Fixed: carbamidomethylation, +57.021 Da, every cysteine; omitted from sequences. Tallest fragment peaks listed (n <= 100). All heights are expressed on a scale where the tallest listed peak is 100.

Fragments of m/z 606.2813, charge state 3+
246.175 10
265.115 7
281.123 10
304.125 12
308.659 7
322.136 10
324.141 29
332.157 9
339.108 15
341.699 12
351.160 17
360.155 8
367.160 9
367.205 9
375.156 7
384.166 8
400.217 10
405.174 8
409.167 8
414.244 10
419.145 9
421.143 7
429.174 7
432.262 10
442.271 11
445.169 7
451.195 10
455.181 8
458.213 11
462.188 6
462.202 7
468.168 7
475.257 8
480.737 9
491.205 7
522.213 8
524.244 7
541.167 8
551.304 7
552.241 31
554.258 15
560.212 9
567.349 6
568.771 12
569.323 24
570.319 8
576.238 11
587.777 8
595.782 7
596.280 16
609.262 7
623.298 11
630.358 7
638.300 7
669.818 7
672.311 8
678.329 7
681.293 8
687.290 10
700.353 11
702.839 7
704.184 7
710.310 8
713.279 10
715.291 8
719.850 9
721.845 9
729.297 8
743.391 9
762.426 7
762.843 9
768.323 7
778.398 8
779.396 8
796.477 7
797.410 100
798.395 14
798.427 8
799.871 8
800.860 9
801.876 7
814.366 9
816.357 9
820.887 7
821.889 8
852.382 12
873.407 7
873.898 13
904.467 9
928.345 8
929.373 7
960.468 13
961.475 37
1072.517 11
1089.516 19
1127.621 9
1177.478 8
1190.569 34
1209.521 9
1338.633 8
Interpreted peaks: int(SGYT) = 409.167; y_3 = 432.262; int(MHW) = 455.181; b_5-H2O = 462.202; y_7^2 = 480.737; y_4-H2O = 551.304; int(PMHW) = 552.241; y_4 = 569.323; y_9^2 = 595.782; b_6-H2O = 609.262; y_5 = 700.353; b_7-H2O = 710.310; y_11^2 = 719.850; y_6 = 797.410; y_13-H2O^2 = 820.887; y_14^2 = 873.407; y_7 = 960.468; y_8 = 1089.516; y_9 = 1190.569
Rank 1: ASGYTFTEYPMHWVK
Match confidence: firm, 99%
Close rivals: -
Modifications: none; Explained intensity: 30%; Bond coverage: 9 of 14; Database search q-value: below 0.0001; Protein match: Immunoglobulin heavy variable 9-1 (Ighv9-1, A0A0B4J1P3); Protein's organism: Mus musculus

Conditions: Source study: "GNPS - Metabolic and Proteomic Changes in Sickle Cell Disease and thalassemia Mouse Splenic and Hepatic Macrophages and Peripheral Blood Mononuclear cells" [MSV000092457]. The sample was taken from Mus musculus. Conditions of this sample: material: spleen macrophages; health: beta-thalassemia; genotype: Hbbth3/+ (heterozygous beta1/beta2 globin deletion). Digestion enzyme: trypsin. Spectra were acquired on timsTOF Pro 2.